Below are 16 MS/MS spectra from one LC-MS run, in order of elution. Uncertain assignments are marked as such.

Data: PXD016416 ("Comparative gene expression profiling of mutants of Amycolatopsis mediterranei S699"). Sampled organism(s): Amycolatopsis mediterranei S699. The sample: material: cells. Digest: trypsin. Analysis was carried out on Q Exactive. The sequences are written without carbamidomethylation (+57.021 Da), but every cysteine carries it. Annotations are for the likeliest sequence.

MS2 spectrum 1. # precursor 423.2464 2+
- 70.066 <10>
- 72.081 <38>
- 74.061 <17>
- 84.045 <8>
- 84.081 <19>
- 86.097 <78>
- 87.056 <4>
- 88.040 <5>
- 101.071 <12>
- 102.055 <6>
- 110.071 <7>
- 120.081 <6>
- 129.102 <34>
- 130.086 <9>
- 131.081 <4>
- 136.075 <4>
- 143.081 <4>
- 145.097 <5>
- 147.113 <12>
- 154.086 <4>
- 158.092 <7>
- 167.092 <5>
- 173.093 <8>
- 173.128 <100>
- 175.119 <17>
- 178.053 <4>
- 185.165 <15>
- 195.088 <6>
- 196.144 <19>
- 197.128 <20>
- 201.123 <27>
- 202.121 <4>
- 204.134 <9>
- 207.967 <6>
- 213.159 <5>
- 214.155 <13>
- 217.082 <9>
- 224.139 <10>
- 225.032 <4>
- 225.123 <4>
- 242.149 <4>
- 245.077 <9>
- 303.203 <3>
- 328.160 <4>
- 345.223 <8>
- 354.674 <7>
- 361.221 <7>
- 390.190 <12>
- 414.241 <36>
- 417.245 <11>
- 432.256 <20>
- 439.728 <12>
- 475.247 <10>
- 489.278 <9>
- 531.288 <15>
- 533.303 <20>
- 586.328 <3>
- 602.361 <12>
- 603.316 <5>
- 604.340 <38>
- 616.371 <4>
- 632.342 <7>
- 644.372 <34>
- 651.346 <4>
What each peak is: y1 = 175.119; y3 = 345.223; y4 = 432.256; y5 = 533.303; y6 = 604.340; b2 = 242.149; y1-NH3 = 158.092; y6-H2O = 586.328; b2-H2O = 224.139; b2-NH3 = 225.123; a1 = 101.071; a2 = 214.155; T immonium = 74.061; Q-NH3 immonium = 84.045; L/I immonium = 86.097
Putative IDs:
#1 QLATSGIR [high, 99%]
PTMs: none; Theoretical neutral mass: 844.4767 Da; Mass error: +1.9 ppm; Organism: Amycolatopsis mediterranei; Precursor neutral mass: 844.478 Da; Order not fixed by the main ion series: Q1-L2, G6-I7
Probably mixed in: TVLNGGVGK [z=2] - y1 = 147.113; b2 = 201.123; y2 = 204.134; y3 = 303.203; y5 = 417.245; y6 = 531.288; y7 = 644.372

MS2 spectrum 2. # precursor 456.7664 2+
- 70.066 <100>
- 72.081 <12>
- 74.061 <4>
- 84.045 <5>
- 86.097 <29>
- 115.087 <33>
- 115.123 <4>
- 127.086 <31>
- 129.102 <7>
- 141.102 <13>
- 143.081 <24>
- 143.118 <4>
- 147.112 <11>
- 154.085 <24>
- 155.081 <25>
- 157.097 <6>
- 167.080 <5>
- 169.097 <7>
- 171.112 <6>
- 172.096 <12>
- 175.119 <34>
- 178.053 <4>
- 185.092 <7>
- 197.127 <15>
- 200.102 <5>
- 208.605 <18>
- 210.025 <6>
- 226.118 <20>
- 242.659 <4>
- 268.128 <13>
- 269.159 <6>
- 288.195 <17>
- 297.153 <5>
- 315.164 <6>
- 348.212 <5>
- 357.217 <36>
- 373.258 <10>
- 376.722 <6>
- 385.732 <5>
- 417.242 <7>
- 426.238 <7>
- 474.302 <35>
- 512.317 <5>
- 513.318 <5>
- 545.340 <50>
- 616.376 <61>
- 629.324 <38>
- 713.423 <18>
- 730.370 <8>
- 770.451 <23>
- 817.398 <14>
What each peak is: y1 = 175.119; y3 = 373.258; y4 = 474.302; y5 = 545.340; y6 = 616.376; y7 = 713.423; y7^2+ = 357.217; y8 = 770.451; y8^2+ = 385.732; b2 = 143.081; b3 = 200.102; b4 = 297.153; y7-H2O^2+ = 348.212; y8-H2O^2+ = 376.722; a2 = 115.087; a4 = 269.159; internal GP-CO = 127.086; internal PA-CO = 141.102; internal GP = 155.081; internal PA = 169.097; internal AGP = 226.118; P immonium = 70.066; V immonium = 72.081; T immonium = 74.061
Putative IDs:
#1 AAGPAATVVR [high, 99%]
PTMs: none; Theoretical neutral mass: 911.5189 Da; Mass error: -0.7 ppm; Organism: Amycolatopsis mediterranei; Precursor neutral mass: 911.518 Da; Order not fixed by the main ion series: none

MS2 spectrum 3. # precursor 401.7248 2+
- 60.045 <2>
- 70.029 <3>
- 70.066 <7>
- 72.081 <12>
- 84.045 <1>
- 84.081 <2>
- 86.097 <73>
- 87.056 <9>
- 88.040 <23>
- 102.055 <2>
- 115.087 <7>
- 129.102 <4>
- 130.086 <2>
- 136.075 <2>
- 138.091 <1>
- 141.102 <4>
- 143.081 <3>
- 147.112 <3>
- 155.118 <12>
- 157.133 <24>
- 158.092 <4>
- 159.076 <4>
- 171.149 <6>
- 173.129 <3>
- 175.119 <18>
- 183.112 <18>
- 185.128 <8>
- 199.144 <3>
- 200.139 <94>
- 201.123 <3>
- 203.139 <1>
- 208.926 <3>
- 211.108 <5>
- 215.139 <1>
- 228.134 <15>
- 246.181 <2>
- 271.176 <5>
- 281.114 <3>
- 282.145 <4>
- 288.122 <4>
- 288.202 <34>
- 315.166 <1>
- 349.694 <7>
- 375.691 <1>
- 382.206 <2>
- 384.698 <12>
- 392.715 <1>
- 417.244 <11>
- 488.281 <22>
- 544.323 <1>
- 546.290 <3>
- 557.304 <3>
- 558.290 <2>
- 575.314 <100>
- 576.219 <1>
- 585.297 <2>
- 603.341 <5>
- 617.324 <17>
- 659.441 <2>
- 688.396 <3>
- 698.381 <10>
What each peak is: y1 = 175.119; y2 = 288.202; y3 = 417.244; y4 = 488.281; y5 = 575.314; y6 = 688.396; b2 = 228.134; b3 = 315.166; y1-NH3 = 158.092; y2-NH3 = 271.176; y5-H2O = 557.304; y5-NH3 = 558.290; b2-NH3 = 211.108; a1 = 87.056; a2 = 200.139; precursor-H2O^2+ = 392.715; internal SA = 159.076; internal LS-CO = 173.129; internal LS-H2O = 183.112; internal LS = 201.123; S immonium = 60.045; E-H2O immonium = 84.045; L/I immonium = 86.097; E immonium = 102.055
Putative IDs:
#1 NLSAELR [high, 99%]
PTMs: none; Theoretical neutral mass: 801.4345 Da; Mass error: +0.7 ppm; Organism: Amycolatopsis mediterranei; Precursor neutral mass: 801.435 Da; Order not fixed by the main ion series: none

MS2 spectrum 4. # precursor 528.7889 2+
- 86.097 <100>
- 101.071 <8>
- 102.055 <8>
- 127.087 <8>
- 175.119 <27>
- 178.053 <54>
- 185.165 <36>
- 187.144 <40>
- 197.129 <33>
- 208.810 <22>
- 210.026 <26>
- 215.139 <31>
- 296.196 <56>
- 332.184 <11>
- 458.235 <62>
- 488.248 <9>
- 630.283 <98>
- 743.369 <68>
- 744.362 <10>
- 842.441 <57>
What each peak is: y1 = 175.119; y4 = 458.235; y6 = 630.283; y7 = 743.369; y8 = 842.441; b2 = 215.139; b2-H2O = 197.129; b3-H2O = 296.196; a2 = 187.144; L/I immonium = 86.097; E immonium = 102.055
Putative IDs:
#1 LTVIGDGPER [high, 99%]
PTMs: none; Theoretical neutral mass: 1055.5611 Da; Mass error: +2.0 ppm; Organism: Amycolatopsis mediterranei; Precursor neutral mass: 1055.563 Da; Order not fixed by the main ion series: L1-T2, G5-D6, G7-E9

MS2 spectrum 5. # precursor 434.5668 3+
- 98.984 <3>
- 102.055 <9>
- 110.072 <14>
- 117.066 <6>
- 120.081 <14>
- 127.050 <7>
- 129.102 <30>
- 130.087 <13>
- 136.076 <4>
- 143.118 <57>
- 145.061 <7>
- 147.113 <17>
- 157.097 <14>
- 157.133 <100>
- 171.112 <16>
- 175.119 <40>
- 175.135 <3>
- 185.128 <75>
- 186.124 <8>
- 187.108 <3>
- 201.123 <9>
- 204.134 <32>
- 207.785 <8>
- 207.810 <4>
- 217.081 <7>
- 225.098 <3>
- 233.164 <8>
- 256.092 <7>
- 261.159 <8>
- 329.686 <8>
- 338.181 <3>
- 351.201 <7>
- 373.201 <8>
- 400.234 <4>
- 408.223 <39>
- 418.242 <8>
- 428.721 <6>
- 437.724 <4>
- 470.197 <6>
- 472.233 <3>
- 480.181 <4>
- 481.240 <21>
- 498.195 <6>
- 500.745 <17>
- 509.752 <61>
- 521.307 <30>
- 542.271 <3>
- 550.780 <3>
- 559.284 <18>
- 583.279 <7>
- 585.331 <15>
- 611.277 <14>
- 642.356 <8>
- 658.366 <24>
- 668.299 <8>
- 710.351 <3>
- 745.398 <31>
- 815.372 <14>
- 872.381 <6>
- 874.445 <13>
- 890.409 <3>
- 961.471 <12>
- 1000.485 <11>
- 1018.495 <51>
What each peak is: y1 = 147.113; y2 = 204.134; y3 = 351.201; y4 = 408.223; y5 = 521.307; y5^2+ = 261.159; y6 = 658.366; y6^2+ = 329.686; y7 = 745.398; y7^2+ = 373.201; y8 = 874.445; y8^2+ = 437.724; y9 = 961.471; y9^2+ = 481.240; y10 = 1018.495; y10^2+ = 509.752; y11^2+ = 559.284; b2 = 185.128; y1-H2O = 129.102; y1-NH3 = 130.087; y2-H2O = 186.124; y2-NH3 = 187.108; y8-H2O^2+ = 428.721; y9-H2O^2+ = 472.233; y10-H2O = 1000.485; y10-H2O^2+ = 500.745; a2 = 157.133; internal GS-CO = 117.066; internal GS-H2O = 127.050; internal AV-CO = 143.118; internal GS = 145.061; internal VG = 157.097; internal AV = 171.112; internal SE = 217.081; internal SH = 225.098; internal SHL = 338.181; E immonium = 102.055; H immonium = 110.072; F immonium = 120.081
Putative IDs:
#1 LAVGSESHLGFGK [high, 99%]
PTMs: none; Theoretical neutral mass: 1300.6776 Da; Mass error: +0.8 ppm; Organism: Amycolatopsis mediterranei; Precursor neutral mass: 1300.679 Da; Order not fixed by the main ion series: L1-A2

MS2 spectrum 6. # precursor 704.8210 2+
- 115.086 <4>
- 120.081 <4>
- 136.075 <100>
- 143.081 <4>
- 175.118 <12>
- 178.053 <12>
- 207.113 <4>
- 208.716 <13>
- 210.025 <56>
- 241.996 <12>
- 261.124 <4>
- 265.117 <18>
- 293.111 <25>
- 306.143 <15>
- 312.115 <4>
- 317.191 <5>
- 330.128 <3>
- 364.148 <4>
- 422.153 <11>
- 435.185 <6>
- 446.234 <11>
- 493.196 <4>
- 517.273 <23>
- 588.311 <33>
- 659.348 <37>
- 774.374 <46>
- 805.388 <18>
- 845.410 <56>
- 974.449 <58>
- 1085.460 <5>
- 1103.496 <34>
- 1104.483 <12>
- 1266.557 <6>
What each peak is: y1 = 175.118; y3 = 317.191; y4 = 446.234; y5 = 517.273; y6 = 588.311; y7 = 659.348; y8 = 774.374; y9 = 845.410; y10 = 974.449; y11 = 1103.496; y12 = 1266.557; b2 = 143.081; b3 = 306.143; b4 = 435.185; a2 = 115.086; internal YE-CO = 265.117; internal YE = 293.111; internal EEA = 330.128; internal AYE = 364.148; internal YEE = 422.153; Y immonium = 136.075
Putative IDs:
#1 AAYEEADAAAEAAR [high, 99%]
PTMs: none; Theoretical neutral mass: 1407.6266 Da; Mass error: +0.6 ppm; Organism: Amycolatopsis mediterranei; Precursor neutral mass: 1407.627 Da; Order not fixed by the main ion series: none

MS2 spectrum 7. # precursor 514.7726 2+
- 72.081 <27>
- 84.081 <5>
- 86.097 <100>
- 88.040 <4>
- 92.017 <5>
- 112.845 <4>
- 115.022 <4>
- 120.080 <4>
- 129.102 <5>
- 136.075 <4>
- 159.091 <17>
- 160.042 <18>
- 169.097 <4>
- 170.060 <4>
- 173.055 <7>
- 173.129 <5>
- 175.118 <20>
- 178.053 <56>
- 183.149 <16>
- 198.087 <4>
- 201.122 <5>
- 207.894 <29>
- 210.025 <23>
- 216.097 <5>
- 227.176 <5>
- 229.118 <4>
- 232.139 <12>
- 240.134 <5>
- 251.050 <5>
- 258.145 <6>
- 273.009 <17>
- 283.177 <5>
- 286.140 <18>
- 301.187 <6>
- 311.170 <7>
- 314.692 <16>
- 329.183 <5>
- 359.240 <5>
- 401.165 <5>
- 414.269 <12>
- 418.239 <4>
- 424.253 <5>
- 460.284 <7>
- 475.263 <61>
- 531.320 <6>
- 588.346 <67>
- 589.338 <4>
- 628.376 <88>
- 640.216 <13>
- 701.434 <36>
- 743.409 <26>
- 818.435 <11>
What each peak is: y1 = 175.118; y3 = 359.240; y4 = 460.284; y5 = 531.320; y6 = 628.376; y6^2+ = 314.692; y7 = 743.409; b2 = 173.055; b3 = 286.140; b4 = 401.165; a1 = 88.040; a3 = 258.145; L/I immonium = 86.097
Putative IDs:
#1 DGLDPATALR [high, 99%]
PTMs: none; Theoretical neutral mass: 1027.5298 Da; Mass error: +0.8 ppm; Organism: Amycolatopsis mediterranei; Precursor neutral mass: 1027.531 Da; Order not fixed by the main ion series: D1-G2, A8-L9
Probably mixed in: AGSLLLGGSVR [z=2] - b3 = 216.097; b4 = 329.183; y4 = 418.239; y5 = 475.263; y6 = 588.346

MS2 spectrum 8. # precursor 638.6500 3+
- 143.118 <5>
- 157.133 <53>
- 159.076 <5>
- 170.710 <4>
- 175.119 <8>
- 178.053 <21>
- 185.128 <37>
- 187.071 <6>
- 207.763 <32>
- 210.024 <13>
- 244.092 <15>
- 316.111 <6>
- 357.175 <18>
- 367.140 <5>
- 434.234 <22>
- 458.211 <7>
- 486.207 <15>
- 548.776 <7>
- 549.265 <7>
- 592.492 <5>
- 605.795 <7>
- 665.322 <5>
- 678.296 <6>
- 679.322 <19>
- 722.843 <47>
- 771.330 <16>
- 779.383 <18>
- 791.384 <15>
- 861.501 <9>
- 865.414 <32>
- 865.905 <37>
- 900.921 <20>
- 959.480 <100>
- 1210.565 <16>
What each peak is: y1 = 175.119; y4 = 434.234; y5 = 549.265; y6 = 678.296; y7 = 791.384; y9 = 959.480; y10^2+ = 548.776; y12 = 1210.565; y12^2+ = 605.795; y13^2+ = 679.322; y14^2+ = 722.843; y15^2+ = 779.383; y17^2+ = 865.414; y18^2+ = 900.921; b2 = 185.128; b4 = 357.175; a2 = 157.133; internal SA = 159.076; internal AGD = 244.092
Putative IDs:
#1 LAGDISFGGHPALEDSATR [high, 99%]
PTMs: none; Theoretical neutral mass: 1912.9279 Da; Mass error: +0.1 ppm; Organism: Amycolatopsis mediterranei; Precursor neutral mass: 1912.928 Da; Order not fixed by the main ion series: G3-D4, P11-A12, S16-T18

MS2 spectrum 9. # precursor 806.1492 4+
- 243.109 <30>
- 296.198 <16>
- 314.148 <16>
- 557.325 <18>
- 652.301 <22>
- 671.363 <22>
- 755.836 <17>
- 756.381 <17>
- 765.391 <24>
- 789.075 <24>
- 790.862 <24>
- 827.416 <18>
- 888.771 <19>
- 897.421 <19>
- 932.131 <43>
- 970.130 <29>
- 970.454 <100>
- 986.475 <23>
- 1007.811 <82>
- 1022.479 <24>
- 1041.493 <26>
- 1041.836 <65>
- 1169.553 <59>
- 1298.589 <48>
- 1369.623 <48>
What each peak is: y5 = 557.325; y6 = 671.363; y9 = 986.475; y24^3+ = 888.771; y26^3+ = 970.130; y27^3+ = 1007.811; y28^3+ = 1041.493; b14^2+ = 790.862; y19-NH3^2+ = 1022.479; b3-H2O = 296.198; b12-NH3 = 1369.623; y28^3+ M+1 = 1041.836
Putative IDs:
#1 VTLDENADFRQPGHEALVDKDAENPLEAK [fairly high, 90%]
PTMs: none; Theoretical neutral mass: 3220.5636 Da; Mass error: +1.3 ppm; Organism: Amycolatopsis mediterranei; Precursor neutral mass: 3220.568 Da; Order not fixed by the main ion series: D4-E5, N6-H14, E15-K20, D21-E23, P25-K29

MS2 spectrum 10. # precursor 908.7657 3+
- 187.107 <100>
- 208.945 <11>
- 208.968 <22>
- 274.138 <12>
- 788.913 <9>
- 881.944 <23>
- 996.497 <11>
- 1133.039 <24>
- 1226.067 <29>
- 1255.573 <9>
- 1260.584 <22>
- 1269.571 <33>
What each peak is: y2 = 187.107; y3 = 274.138; b16^2+ = 788.913; b18^2+ = 881.944; b21^2+ = 996.497; b24^2+ = 1133.039; b26^2+ = 1226.067; b27^2+ = 1269.571; b27-H2O^2+ = 1260.584
Putative IDs:
#1 RRPGTPAAEAAQAALDADSAAGTDGESPA [low, 60%]
Precursor neutral mass: 2723.275 Da

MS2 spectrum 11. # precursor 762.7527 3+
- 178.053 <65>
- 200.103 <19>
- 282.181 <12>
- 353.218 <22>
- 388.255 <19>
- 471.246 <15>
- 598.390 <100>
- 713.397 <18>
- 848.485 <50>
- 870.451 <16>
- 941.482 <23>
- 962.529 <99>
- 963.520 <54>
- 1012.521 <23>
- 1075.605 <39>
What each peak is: y4 = 388.255; y6 = 598.390; y8 = 848.485; y9 = 962.529; y10 = 1075.605; b8 = 870.451; b9 = 941.482; b9^2+ = 471.246; b10 = 1012.521; y19-H2O^2+ = 963.520; internal AQ = 200.103; internal PIA = 282.181; internal PIAA = 353.218
Putative IDs:
#1 VDKVDLAEAAQAINSYPIAAVK [fairly high, 90%]
PTMs: none; Theoretical neutral mass: 2285.2267 Da; Mass error: +4.2 ppm; Organism: Amycolatopsis mediterranei; Precursor neutral mass: 2285.236 Da; Order not fixed by the main ion series: V1-E8, Q11-A12, S15-Y16, P17-I18, A19-K22

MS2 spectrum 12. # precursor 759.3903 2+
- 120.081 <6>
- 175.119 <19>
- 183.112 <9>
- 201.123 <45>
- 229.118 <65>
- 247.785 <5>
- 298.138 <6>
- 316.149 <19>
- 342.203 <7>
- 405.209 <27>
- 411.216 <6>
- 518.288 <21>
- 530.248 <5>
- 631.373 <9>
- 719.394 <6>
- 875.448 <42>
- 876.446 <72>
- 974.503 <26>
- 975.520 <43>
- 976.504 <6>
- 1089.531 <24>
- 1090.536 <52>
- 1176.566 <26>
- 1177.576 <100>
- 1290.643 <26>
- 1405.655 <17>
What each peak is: y1 = 175.119; y3 = 405.209; y4 = 518.288; y5 = 631.373; y7 = 875.448; y8 = 974.503; y9 = 1089.531; y10 = 1176.566; b2 = 229.118; b3 = 342.203; b4-H2O = 411.216; a2 = 201.123; internal DLS-H2O = 298.138; internal DLS = 316.149
Putative IDs:
#1 LDLSDVDELITER [high, 99%]
PTMs: none; Theoretical neutral mass: 1516.7621 Da; Mass error: +2.6 ppm; Organism: Amycolatopsis mediterranei; Precursor neutral mass: 1516.766 Da; Order not fixed by the main ion series: L1-D2, D7-E8, T11-E12

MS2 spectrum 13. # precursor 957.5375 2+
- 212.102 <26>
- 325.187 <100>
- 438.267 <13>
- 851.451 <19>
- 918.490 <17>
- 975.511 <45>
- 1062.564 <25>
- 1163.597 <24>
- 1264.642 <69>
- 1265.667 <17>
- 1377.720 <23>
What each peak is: y8 = 918.490; y9 = 975.511; y10 = 1062.564; y11 = 1163.597; y12 = 1264.642; y13 = 1377.720; y16^2+ = 851.451; b13 = 1265.667; internal PN = 212.102; internal PNLI = 438.267
Putative IDs:
#1 IVPNLITTSGPGDLFTIR [fairly high, 90%]
PTMs: none; Theoretical neutral mass: 1913.0622 Da; Mass error: -0.9 ppm; Organism: Amycolatopsis mediterranei; Precursor neutral mass: 1913.060 Da; Order not fixed by the main ion series: I1-V2, P3-L5, P11-D13, L14-R18

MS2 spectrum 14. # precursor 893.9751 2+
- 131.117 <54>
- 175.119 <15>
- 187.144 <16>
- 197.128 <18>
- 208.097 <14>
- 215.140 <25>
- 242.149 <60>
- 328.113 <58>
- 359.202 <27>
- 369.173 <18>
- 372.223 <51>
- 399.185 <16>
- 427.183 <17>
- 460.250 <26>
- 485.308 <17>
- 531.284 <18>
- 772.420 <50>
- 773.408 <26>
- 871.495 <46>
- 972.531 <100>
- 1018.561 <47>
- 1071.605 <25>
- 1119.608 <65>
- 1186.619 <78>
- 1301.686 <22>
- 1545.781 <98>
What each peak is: y1 = 175.119; y3 = 359.202; y4 = 460.250; y5 = 531.284; y7 = 772.420; y8 = 871.495; y9 = 1018.561; y10 = 1119.608; y14 = 1545.781; b2 = 242.149; internal PDD = 328.113; internal PDDV = 427.183
Putative IDs:
#1 LQPDDVTFVQLATPSR [high, 99%]
PTMs: none; Theoretical neutral mass: 1785.9261 Da; Mass error: +5.3 ppm; Organism: Amycolatopsis mediterranei; Precursor neutral mass: 1785.936 Da; Order not fixed by the main ion series: L1-Q2, P3-V6, Q10-L11, P14-S15

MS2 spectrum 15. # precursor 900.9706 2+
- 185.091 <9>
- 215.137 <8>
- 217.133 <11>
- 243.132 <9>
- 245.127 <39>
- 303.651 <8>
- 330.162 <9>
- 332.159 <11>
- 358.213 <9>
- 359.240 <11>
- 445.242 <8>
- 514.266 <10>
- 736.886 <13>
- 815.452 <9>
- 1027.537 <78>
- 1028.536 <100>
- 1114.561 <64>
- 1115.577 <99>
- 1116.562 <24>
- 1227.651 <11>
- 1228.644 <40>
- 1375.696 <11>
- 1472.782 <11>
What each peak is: y3 = 359.240; y7 = 815.452; y9 = 1027.537; y9^2+ = 514.266; y10 = 1114.561; y11 = 1227.651; b2 = 243.132; b3 = 330.162; a2 = 215.137; internal SPF = 332.159; internal SPFL = 445.242; y9 M+1 = 1028.536
Putative IDs:
#1 LESPFLSPDEVLDIAR [fairly high, 90%]
PTMs: none; Theoretical neutral mass: 1799.9305 Da; Mass error: -2.2 ppm; Organism: Amycolatopsis mediterranei; Precursor neutral mass: 1799.927 Da; Order not fixed by the main ion series: L1-E2, P4-F5, P8-D9, E10-D13, I14-R16

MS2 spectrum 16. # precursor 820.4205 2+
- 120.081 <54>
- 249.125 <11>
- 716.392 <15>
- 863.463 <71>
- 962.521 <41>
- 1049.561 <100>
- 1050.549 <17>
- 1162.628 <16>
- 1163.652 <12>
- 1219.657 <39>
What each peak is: y6 = 716.392; y7 = 863.463; y8 = 962.521; y9 = 1049.561; y10 = 1162.628; y11 = 1219.657; F immonium = 120.081
Putative IDs:
#1 GDFTGLSVFEEVLAR [fairly high, 90%]
PTMs: none; Theoretical neutral mass: 1638.8253 Da; Mass error: +0.7 ppm; Organism: Amycolatopsis mediterranei; Precursor neutral mass: 1638.826 Da; Order not fixed by the main ion series: G1-T4, E10-R15